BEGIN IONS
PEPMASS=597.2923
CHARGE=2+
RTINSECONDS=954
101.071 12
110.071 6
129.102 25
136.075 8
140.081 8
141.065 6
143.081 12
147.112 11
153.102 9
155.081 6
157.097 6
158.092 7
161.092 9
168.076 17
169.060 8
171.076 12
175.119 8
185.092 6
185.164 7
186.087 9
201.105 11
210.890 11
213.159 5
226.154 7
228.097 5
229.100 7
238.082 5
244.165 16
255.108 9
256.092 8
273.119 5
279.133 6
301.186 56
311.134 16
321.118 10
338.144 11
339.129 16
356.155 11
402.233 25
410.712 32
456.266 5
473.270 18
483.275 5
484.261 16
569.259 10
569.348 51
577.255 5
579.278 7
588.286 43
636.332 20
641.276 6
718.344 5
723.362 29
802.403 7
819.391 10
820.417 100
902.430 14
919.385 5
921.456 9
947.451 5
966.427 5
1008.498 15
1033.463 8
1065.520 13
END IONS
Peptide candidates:
1. QGSTPSYATGPK: 99%
PTMs: none | Elemental formula: C51H80N14O19 | Calculated monoisotopic mass: 1192.5724 Da | Error: -2.0 ppm | Explained intensity: 62% | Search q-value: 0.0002 | Protein match: Metalloendopeptidase (LOC116288656, A0A6P8H7W8) | Precursor neutral mass: 1192.570 Da
Matched peaks: a1 at 101.071, y1-H2O at 129.102, Y immonium at 136.075, y1 at 147.112, GP internal at 155.081, PS-CO internal at 157.097, a2 at 158.092, b2-H2O at 168.076, b2-NH3 at 169.060, PS internal at 185.092, b2 at 186.087, y2-H2O at 226.154, y2 at 244.165, b3-H2O at 255.108, b3-NH3 at 256.092, b3 at 273.119, y3 at 301.186, b4-H2O at 356.155, y4 at 402.233, y8++ at 410.712, y5 at 473.270, PSYATG internal at 577.255, p-H2O++ at 588.286, y6 at 636.332, y7 at 723.362, y8-H2O at 802.403, y8 at 820.417, y9 at 921.456, y10 at 1008.498, y11 at 1065.520

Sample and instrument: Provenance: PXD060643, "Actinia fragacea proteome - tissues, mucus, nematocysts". The sample was obtained from Actinia fragacea. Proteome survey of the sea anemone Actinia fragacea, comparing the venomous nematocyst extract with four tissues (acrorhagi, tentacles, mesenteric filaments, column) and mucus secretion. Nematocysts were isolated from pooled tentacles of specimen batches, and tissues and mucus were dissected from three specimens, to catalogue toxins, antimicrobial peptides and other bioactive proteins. Experimental condition: material: nematocysts; extract: SDT buffer protein extract, trypsin digest. Proteins were subjected to digestion with trypsin. The measurements were made on Q Exactive HF.